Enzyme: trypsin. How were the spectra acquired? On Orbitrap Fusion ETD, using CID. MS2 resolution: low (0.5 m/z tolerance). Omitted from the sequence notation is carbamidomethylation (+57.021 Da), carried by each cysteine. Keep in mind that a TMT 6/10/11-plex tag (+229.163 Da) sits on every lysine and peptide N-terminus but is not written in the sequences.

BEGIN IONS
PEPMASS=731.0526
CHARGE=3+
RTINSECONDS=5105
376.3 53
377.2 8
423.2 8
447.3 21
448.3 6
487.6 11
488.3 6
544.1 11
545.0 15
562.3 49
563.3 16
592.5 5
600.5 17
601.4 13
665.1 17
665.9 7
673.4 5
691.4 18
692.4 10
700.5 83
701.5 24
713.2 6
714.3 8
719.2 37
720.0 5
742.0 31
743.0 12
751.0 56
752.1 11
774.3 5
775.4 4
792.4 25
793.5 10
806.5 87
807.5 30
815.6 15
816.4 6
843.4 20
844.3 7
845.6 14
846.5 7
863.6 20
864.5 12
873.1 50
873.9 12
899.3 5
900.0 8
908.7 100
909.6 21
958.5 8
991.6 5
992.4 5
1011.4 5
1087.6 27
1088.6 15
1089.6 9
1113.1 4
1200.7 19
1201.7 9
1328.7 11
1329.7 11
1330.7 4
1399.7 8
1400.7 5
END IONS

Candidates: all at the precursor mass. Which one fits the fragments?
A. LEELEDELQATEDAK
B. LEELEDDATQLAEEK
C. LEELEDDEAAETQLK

Answer A: LEELEDELQATEDAK. Per candidate, the matched b and y ions number 15 for A, 5 for B and 5 for C.

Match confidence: confident
Assignments: y1 376.3, y1+i 377.2, y2 447.3, y2+i 448.3, y3 562.3, y3+i 563.3, b9(2+) 665.1, y4-H2O 673.4, y4 691.4, y4+i 692.4, b10(2+) 700.5, b4 714.3, b11-H2O(2+) 742.0, b11(2+) 751.0, y5-H2O 774.3, y5 792.4, y5+i 793.5, b12-H2O(2+) 806.5, b12(2+) 815.6, b5 843.4, b5+i 844.3, y6 863.6, y6+i 864.5, b13(2+) 873.1, b14(2+) 908.7, b6 958.5, y7 991.6, b7 or y8-NH3 1087.6, b8 1200.7, b8+i 1201.7, b9 1328.7, b10 1399.7, b10+i 1400.7